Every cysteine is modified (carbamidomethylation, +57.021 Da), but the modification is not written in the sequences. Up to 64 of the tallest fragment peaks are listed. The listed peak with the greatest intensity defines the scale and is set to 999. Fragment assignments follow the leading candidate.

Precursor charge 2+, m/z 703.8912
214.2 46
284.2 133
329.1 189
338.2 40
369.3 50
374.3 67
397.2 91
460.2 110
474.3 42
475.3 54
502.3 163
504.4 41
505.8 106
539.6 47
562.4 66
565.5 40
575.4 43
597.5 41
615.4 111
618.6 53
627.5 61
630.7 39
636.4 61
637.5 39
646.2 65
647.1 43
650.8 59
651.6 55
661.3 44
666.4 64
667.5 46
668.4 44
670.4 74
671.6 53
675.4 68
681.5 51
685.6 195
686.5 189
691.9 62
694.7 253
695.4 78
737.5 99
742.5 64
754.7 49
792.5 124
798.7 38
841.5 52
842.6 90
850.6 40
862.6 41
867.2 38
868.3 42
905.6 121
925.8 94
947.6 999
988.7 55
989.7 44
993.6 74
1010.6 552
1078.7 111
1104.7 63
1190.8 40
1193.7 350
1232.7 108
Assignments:
374.3 y3 +AQR
502.3 y4 +Q
615.4 y5 +I
842.6 y7 +NL
1010.6 y9 +PA
505.8 y9++
562.4 y10++ +L
284.2 b3 +(+26.02)-AAD
397.2 b4 +L
792.5 b8
905.6 b9 +I
1104.7 b11 +QA
1232.7 b12 +Q
993.6 y9-NH3
661.3 b7-H2O
369.3 a4
Proposed sequence: (+26.02)-AADLPANLIQAQR
Probability correct: 0.80
Close rivals: other (0.20)
Precursor neutral mass: 1405.768 Da

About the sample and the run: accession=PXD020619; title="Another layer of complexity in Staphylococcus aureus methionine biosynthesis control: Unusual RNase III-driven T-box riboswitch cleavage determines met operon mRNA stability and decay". This one is from Staphylococcus aureus subsp. aureus str. Newman. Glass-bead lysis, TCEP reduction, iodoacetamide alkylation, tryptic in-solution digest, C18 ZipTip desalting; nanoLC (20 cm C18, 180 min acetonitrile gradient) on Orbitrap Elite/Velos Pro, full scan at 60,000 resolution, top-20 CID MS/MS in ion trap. The digestion used trypsin. MS2 fragmentation method: CID. Expect fragment mass errors of up to 0.5 m/z.